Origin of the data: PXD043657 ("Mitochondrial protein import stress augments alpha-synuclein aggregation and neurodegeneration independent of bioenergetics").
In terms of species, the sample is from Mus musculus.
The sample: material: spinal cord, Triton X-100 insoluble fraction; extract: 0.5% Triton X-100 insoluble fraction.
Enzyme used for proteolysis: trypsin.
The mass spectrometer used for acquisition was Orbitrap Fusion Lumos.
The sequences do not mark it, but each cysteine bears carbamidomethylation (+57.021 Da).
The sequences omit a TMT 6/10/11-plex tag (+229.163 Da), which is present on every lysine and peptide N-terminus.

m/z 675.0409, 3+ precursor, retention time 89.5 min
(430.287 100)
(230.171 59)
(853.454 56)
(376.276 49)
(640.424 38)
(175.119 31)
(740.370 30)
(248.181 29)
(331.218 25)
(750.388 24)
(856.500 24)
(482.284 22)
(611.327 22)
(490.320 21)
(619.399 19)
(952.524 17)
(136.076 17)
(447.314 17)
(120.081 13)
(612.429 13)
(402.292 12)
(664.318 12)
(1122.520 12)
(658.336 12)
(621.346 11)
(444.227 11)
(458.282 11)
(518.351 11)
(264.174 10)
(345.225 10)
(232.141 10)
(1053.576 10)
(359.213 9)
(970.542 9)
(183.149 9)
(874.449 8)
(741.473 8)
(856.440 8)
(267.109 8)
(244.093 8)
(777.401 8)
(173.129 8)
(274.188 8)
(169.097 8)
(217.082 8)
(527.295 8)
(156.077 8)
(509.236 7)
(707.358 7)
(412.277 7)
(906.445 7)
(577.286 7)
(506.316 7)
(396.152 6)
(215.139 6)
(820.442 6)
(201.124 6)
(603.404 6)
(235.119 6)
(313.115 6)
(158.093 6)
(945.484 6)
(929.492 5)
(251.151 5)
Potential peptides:
  TVPLTDNTVIEEHLGR (99%)
Molecular formula: C85[13C]4H148N23[15N]O29 | Theoretical neutral mass: 2022.0949 Da | Matched intensity: 57% | Bonds covered: 14 of 15 | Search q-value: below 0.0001
Assigned peaks: 158.093 = y1-NH3; 173.129 = int(TV-CO); 175.119 = y1; 201.124 = int(TV); 215.139 = int(LT); 217.082 = int(TD); 230.171 = intact tag; 232.141 = y2; 251.151 = int(HL); 267.109 = int(EH); 331.218 = b1; 345.225 = y3; 396.152 = int(EEH); 402.292 = a2; 412.277 = b2-H2O; 430.287 = b2; 482.284 = y4; 509.236 = int(IEEH); 611.327 = y5; 612.429 = a4; 640.424 = b4; 740.370 = y6; 741.473 = b5; 853.454 = y7; 856.500 = b6; 952.524 = y8; 970.542 = b7; 1053.576 = y9